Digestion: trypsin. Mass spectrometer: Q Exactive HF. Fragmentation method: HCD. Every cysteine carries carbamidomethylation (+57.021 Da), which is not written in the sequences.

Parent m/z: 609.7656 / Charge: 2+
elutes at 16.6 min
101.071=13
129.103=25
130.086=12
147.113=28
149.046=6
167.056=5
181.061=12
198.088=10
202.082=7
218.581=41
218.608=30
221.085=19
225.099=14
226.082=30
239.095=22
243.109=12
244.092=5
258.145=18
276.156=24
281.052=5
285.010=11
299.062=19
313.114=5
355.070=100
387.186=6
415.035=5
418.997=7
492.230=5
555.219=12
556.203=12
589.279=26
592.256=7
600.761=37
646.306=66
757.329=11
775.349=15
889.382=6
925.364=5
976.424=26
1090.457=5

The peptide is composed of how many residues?
11 residues in total.

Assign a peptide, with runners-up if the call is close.
QNSNEGPSEEK - 0.99

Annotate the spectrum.
* 101.071 = a1
* 129.103 = y1-H2O
* 130.086 = y1-NH3
* 147.113 = y1
* 202.082 = internal NS
* 225.099 = b2-H2O
* 226.082 = b2-NH3
* 243.109 = b2
* 244.092 = internal NE
* 258.145 = y2-H2O
* 276.156 = y2
* 313.114 = b3-NH3
* 387.186 = y3-H2O
* 492.230 = y4
* 555.219 = b5-H2O
* 556.203 = b5-NH3
* 589.279 = y5
* 600.761 = parent-H2O²⁺
* 646.306 = y6
* 757.329 = y7-H2O
* 775.349 = y7
* 889.382 = y8
* 925.364 = b9-H2O
* 976.424 = y9
* 1090.457 = y10

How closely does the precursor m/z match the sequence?
We calculate m/z 609.7653, so the error is +0.5 ppm.